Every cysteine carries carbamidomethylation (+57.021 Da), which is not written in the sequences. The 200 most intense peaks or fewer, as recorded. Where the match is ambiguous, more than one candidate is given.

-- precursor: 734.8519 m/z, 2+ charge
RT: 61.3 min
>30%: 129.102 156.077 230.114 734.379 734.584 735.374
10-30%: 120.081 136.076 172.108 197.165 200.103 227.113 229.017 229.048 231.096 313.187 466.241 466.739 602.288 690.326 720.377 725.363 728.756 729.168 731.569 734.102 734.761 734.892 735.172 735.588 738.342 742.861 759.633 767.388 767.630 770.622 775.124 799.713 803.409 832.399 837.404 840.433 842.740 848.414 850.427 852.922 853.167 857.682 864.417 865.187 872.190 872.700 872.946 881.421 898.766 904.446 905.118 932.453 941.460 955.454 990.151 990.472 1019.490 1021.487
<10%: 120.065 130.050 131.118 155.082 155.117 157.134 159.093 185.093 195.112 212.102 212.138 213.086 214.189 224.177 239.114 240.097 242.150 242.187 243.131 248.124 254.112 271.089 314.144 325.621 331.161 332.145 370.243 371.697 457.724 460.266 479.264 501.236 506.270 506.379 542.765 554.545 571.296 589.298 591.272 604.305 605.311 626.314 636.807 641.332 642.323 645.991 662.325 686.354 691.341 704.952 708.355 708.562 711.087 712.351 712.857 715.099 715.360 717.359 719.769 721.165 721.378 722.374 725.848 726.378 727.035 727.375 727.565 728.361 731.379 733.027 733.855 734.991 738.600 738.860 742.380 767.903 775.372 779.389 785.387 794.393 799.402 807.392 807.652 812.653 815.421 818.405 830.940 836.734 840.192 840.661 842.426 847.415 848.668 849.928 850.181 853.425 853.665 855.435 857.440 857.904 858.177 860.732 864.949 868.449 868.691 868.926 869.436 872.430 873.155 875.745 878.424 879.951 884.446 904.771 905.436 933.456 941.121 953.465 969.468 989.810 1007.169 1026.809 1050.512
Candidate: KM(ox)WEVLESTTQT
P(correct): 90%
PTMs: oxidation on M2; Chemical formula: C63H101N15O23S; Monoisotopic mass: 1467.6915 Da; Precursor mass error: -1.6 ppm; Explained intensity: 11%; From protein: Spectrin beta chain, non-erythrocytic 1 (SPTBN1, Q01082); Protein positions: 1360-1371; Organism: Homo sapiens; Observed mass: 1467.689 Da
Matched peaks: 120.065 y1; 159.093 imm. W; 212.138 b2-CH4SO; 230.114 y2-H2O; 231.096 y2-NH3; 248.124 y2; 331.161 y3-H2O; 332.145 y3-NH3; 457.724 b7-H2O++; 501.236 b8-H2O++; 602.288 b10-H2O++; 690.326 b5; 725.848 p-H2O++; 803.409 b6; 868.449 b7-CH4SO; 932.453 b7; 933.456 b7 iso1; 990.472 y9-NH3; 1019.490 b8

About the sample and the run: Sample origin: Homo sapiens. Conditions of this sample: material: frontal cortex; clinical group: Alzheimer's disease. Protease: Lys-N. Acquisition: HCD on Orbitrap Eclipse.